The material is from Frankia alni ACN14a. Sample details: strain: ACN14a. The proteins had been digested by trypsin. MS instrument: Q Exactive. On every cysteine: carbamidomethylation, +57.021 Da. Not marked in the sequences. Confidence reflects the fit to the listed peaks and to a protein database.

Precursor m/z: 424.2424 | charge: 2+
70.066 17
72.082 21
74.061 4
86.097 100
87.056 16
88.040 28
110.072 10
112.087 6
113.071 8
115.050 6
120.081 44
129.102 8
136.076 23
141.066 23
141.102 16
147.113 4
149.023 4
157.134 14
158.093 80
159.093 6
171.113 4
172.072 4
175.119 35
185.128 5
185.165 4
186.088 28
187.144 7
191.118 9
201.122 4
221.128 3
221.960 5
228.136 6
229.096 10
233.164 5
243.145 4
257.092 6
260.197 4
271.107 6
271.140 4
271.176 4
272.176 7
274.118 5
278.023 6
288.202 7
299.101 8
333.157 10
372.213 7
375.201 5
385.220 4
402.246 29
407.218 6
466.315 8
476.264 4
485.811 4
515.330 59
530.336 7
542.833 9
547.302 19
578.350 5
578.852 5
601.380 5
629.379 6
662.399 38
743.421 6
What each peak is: y(1)+ +R 175.12; y(2)+ +L 288.20; y(3)+ +N 402.25; y(4)+ +L 515.33; y(5)+ +F 662.40; b(2)+ +NA 186.09; b(3)+ +F 333.16; y(2)-NH3+ 271.18; y(3)-NH3+ 385.22; a(1)+ 87.06; a(2)+ 158.09; LN internal 228.14; FLN internal 375.20; immonium L/I 86.10; immonium R-NH3 112.09; immonium F 120.08
Potential peptides:
1) NAFLNLR (secure)
Modified residues: none
Calculated monoisotopic mass: 846.4712 Da
Protein: Formyl-CoA transferase (FRAAL0723, Q0RSR3)
Position in protein: 257-263
Precursor neutral mass: 846.470 Da
Residues whose order the peaks leave open: N1-A2